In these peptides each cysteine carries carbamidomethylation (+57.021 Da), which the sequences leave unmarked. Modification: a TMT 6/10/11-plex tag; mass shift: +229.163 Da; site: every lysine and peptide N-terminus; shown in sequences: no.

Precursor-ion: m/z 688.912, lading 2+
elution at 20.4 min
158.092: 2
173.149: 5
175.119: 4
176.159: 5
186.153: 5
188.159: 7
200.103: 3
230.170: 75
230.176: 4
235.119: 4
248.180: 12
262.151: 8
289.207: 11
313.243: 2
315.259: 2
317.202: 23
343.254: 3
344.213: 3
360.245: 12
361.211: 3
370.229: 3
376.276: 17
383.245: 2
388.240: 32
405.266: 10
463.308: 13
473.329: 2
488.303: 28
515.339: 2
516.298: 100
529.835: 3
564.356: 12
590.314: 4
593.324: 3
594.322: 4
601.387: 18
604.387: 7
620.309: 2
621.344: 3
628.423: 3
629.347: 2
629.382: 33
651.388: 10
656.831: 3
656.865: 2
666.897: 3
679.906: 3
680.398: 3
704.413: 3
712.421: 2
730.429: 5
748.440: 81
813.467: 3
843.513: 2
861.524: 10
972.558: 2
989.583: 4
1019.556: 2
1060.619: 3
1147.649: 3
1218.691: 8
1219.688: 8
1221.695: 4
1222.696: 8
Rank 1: SAQLPSTSK, probability 99%
Formula: C54[13C]8H107N13[15N]2O19 | Theoretical neutral mass: 1375.8077 Da | Share of listed intensity explained: 76% | Bond coverage: 8 of 8 | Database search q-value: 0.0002 | Measured neutral mass: 1375.809 Da | Stretches of unproven order: none
Assigned peaks:
* 200.103 = int AQ
* 230.170 = tag ion
* 289.207 = a1
* 317.202 = b1
* 360.245 = a2
* 370.229 = b2-H2O
* 376.276 = y1
* 388.240 = b2
* 463.308 = y2
* 488.303 = a3
* 516.298 = b3
* 564.356 = y3
* 601.387 = a4
* 629.382 = b4
* 651.388 = y4
* 679.906 = precursor-H2O++
* 680.398 = precursor-NH3++
* 730.429 = y5-H2O
* 748.440 = y5
* 813.467 = b6
* 843.513 = y6-H2O
* 861.524 = y6
* 972.558 = y7-NH3
* 989.583 = y7
* 1060.619 = y8

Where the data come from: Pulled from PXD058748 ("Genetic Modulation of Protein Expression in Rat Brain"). Source organism: Rattus norvegicus. Digested with trypsin. Note that the data were acquired on Orbitrap Fusion with HCD fragmentation.